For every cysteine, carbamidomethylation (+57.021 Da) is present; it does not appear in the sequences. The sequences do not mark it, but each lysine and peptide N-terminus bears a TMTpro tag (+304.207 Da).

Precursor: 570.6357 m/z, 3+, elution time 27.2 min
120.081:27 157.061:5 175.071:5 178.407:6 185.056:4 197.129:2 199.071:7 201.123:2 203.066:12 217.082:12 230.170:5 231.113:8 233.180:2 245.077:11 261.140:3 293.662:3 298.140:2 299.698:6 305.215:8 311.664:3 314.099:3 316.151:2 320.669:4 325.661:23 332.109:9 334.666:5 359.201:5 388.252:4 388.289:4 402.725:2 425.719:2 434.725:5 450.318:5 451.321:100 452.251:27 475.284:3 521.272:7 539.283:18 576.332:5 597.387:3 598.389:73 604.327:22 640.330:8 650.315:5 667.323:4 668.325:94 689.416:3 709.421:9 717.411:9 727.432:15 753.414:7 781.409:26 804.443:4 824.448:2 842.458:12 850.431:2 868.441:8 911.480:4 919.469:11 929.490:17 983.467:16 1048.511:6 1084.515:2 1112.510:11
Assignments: 451.321 y1 | 598.389 y2 | 299.698 y2^2 | 727.432 y3 | 842.458 y4 | 929.490 y5 | 452.251 b1 | 539.283 b2 | 668.325 b3 | 781.409 b4 | 868.441 b5 | 983.467 b6 | 1112.510 b7 | 709.421 y3-H2O | 824.448 y4-H2O | 911.480 y5-H2O | 475.284 b2-CH4SO | 521.272 b2-H2O | 604.327 b3-CH4SO | 650.315 b3-H2O | 717.411 b4-CH4SO | 804.443 b5-CH4SO | 850.431 b5-H2O | 919.469 b6-CH4SO | 1048.511 b7-CH4SO | 640.330 a3 | 753.414 a4 | 1084.515 a7 | 175.071 int(SD-CO) | 185.056 int(SD-H2O) | 199.071 int(SE-H2O) | 201.123 int(IS) | 203.066 int(SD) | 217.082 int(SE) | 245.077 int(DE) | 298.140 int(ISD-H2O) | 314.099 int(SDE-H2O) | 316.151 int(ISD) | 332.109 int(SDE) | 120.081 imm. F | 305.215 whole tag
Peptide: M[+15.9949]SEISDEFK
Probability: 0.99
PTMs: oxidation on M1 | Chemical formula: C62[13C]14H122N12[15N]4O25S | Precursor mass error: +0.8 ppm | Explained intensity: 85% | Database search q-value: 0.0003 | Precursor neutral mass: 1708.885 Da | Specificity: one end was not made by the enzyme | Stretches of unproven order: none

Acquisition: In terms of species, the sample is from Homo sapiens. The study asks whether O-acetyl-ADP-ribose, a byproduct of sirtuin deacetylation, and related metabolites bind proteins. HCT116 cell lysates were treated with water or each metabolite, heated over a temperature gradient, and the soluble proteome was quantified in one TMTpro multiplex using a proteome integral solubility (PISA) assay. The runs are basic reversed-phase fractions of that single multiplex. Experimental condition: strain: HCT116; material: cell lysate; extract: soluble fraction after 48-58 °C heat gradient; multiplexed treatments: water control, O-acetyl-ADP-ribose, ADP-ribose, nicotinamide, NAD, AMP (1 mM each). Enzyme: trypsin. The fragmentation method was HCD, and the measurements were made on Orbitrap Fusion Lumos.